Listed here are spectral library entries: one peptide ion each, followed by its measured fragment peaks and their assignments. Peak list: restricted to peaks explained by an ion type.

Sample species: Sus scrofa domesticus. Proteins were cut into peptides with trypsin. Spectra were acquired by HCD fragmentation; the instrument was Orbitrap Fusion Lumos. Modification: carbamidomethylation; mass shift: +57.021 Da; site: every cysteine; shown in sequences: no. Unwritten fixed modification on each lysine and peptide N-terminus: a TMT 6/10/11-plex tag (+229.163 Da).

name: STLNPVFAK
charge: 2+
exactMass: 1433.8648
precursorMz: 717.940
#;Ion m/z;norm. int.;annotation
1;120.081;6;immonium F
2;230.170;100;cleaved tag
3;289.207;4;a1
4;317.202;13;b1
5;376.275;28;y1
6;390.255;7;a2
7;418.251;21;b2
8;447.313;17;y2
9;503.339;7;a3
10;531.334;19;b3
11;577.355;4;y3-NH3
12;594.381;23;y3
13;617.381;7;a4
14;645.377;32;b4
15;693.449;4;y4
16;742.432;8;b5
17;790.502;28;y5
18;813.504;5;a6
19;841.498;7;b6
20;904.543;5;y6
21;988.569;4;b7
Reliability: 99%

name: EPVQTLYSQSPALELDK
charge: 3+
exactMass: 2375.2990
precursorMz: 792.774
#;Ion m/z;norm. int.;annotation
1;136.075;40;immonium Y
2;141.102;15;internal-PA-CO
3;169.097;27;internal-PA
4;169.133;5;internal-PV-CO
5;185.092;9;internal-SP
6;187.144;5;internal-TL-CO
7;197.128;6;internal-PV
8;198.087;7;internal-SQ-H2O
9;215.139;8;internal-TL
10;216.097;13;internal-SQ
11;230.170;86;cleaved tag
12;243.134;6;internal-LE
13;251.102;5;internal-YS
14;256.129;14;internal-SPA
15;282.181;12;internal-PAL
16;303.129;8;internal-SQS
17;325.187;11;internal-PVQ
18;331.218;14;a1
19;359.213;55;b1
20;376.276;100;y1
21;411.223;10;internal-PALE
22;456.266;21;b2
23;491.303;44;y2
24;527.339;17;a3
25;555.334;72;b3
26;604.387;52;y3
27;655.397;11;a4
28;683.392;69;b4
29;715.419;9;y4-H2O
30;733.430;43;y4
31;756.446;14;a5
32;766.430;59;b5-H2O
33;784.440;82;b5
34;846.513;23;y5
35;869.529;13;a6
36;879.514;13;b6-H2O
37;897.524;53;b6
38;917.551;14;y6
39;1014.603;39;y7
40;1032.592;7;a7
41;1060.588;17;b7
42;1101.635;9;y8
43;1129.609;7;b8-H2O
44;1147.620;7;b8
Reliability: 99%

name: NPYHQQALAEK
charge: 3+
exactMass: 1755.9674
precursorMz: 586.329
#;Ion m/z;norm. int.;annotation
1;110.071;29;immonium H
2;230.170;100;cleaved tag
3;344.213;38;b1
4;371.198;15;b4²⁺
5;376.276;56;y1
6;435.227;27;b5²⁺
7;441.267;15;b2
8;499.257;14;b6²⁺
9;505.319;17;y2
10;568.328;34;y8-H2O²⁺
11;576.332;15;a3
12;576.357;25;y3
13;604.330;66;b3
14;689.440;22;y4
15;713.394;13;a4
16;741.389;22;b4
17;760.477;17;y5
Reliability: 99%

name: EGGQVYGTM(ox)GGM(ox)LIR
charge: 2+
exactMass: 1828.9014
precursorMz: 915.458
#;Ion m/z;norm. int.;annotation
1;136.076;6;immonium Y
2;158.092;11;y1-NH3
3;175.119;54;y1
4;230.170;100;cleaved tag
5;243.109;6;internal-GGQ
6;271.176;11;y2-NH3
7;288.203;6;y2
8;331.217;20;a1
9;359.213;29;b1
10;401.287;10;y3
11;416.234;7;b2
12;473.255;13;b3
13;573.320;30;a4
14;598.367;15;y6-CH4SO
15;601.314;56;b4
16;672.387;27;a5
17;700.383;33;b5
18;835.451;25;a6
19;863.445;18;b6
20;920.467;15;b7
21;993.521;6;a8
22;1021.516;9;b8
Reliability: 99%

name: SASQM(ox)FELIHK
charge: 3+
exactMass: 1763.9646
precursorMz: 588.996
#;Ion m/z;norm. int.;annotation
1;110.071;18;immonium H
2;120.081;20;immonium F
3;230.170;100;cleaved tag
4;257.171;25;y2²⁺
5;317.202;5;b1
6;376.276;71;y1
7;388.240;10;b2
8;457.261;6;b3-H2O
9;475.272;13;b3
10;513.335;55;y2
11;575.336;8;a4
12;585.319;5;b4-H2O
13;603.331;45;b4
14;626.419;17;y3
15;686.368;21;b5-CH4SO
16;739.503;8;y4
17;750.366;18;b5
18;833.436;7;b6-CH4SO
19;962.478;18;b7-CH4SO
20;1026.476;6;b7
21;1075.563;6;b8-CH4SO
Reliability: 99%